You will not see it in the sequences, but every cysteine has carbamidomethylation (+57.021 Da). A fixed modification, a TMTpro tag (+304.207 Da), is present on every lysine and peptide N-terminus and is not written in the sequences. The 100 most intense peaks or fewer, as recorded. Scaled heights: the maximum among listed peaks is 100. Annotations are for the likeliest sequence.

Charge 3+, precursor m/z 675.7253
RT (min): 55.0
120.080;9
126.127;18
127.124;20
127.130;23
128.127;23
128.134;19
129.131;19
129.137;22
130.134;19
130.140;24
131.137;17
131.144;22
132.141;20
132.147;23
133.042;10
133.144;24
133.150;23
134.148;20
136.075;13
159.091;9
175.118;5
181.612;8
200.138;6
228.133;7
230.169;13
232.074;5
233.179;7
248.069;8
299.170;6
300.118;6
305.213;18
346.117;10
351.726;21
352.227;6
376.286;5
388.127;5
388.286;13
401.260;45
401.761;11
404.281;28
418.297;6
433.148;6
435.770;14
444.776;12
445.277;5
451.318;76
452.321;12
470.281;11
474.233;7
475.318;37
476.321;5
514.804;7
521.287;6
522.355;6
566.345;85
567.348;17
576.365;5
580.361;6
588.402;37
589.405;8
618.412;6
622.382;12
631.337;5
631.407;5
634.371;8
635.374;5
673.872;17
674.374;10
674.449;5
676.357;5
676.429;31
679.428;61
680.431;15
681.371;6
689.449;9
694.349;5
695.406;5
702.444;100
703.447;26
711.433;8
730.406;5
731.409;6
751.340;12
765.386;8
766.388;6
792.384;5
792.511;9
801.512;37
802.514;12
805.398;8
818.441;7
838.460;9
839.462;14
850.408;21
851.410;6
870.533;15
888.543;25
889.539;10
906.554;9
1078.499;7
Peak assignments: y1 (451.318), y2 (566.345), y3 (679.428), y4 (792.511), y5 (906.554), b1 (404.281), b2 (475.318), b3 (588.402), b4 (702.444), b5 (801.512), b6 (888.543), y5-H2O++ (444.776), b6-H2O (870.533), a1 (376.286), a4 (674.449), int. LN-CO (200.138), int. LN (228.133), int. CA (232.074), int. SC (248.069), int. ALN (299.170), int. CAN (346.117), int. SCAN (433.148), Imm-C(cam) (133.042), tag ion (305.213), reporter ion (126.127), reporter ion (127.124), reporter ion (127.130), reporter ion (128.127), reporter ion (128.134), reporter ion (129.131), reporter ion (129.137), reporter ion (130.134), reporter ion (130.140), reporter ion (131.137), reporter ion (131.144), reporter ion (132.141), reporter ion (132.147), reporter ion (133.144), reporter ion (133.150), reporter ion (134.148), y5-H2O++ M+1 (445.277), y1 M+1 (452.321), b2 M+1 (476.321), y2 M+1 (567.348), b3 M+1 (589.405), y3 M+1 (680.431), b4 M+1 (703.447), b5 M+1 (802.514), b6 M+1 (889.539)
Ranking: {"VALNVSCANLLDK": "99%"}
Modified residues: only the fixed ones
Theoretical neutral mass: 2024.1585 Da
Mass error: -2.2 ppm
Cleavages seen: 11 of 12
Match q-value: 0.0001

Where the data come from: The sample was prepared from Homo sapiens. The sample: material: Merkel cell carcinoma cells. The enzyme used for digestion was trypsin. Instrument: Orbitrap Eclipse, HCD.